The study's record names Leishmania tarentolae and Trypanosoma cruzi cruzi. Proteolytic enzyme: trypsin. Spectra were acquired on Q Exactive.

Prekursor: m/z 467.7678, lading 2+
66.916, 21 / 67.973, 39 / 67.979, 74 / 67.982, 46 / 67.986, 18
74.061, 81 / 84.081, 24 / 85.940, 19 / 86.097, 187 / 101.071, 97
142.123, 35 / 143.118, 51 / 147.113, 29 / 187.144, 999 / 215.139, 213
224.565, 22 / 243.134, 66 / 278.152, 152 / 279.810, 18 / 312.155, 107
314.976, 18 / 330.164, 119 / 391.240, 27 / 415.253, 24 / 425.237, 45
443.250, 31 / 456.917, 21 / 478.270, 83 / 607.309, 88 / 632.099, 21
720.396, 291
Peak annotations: {"147.113": "y1", "278.152": "y2", "391.240": "y3", "478.270": "y4", "607.309": "y5", "720.396": "y6", "215.139": "b2", "74.061": "a1", "187.144": "a2", "243.134": "int. IE", "312.155": "int. IES-H2O", "330.164": "int. IES", "443.250": "int. IIES", "84.081": "K-NH3 immonium", "86.097": "L/I immonium"}
Leading candidate: TIIESIMK - firm
Chemical formula: C41H75N9O13S
Calculated monoisotopic mass: 933.5205 Da
Mass error: +0.6 ppm
Explained intensity: 81%
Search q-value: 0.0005
Residues the ladder does not order: T1-I2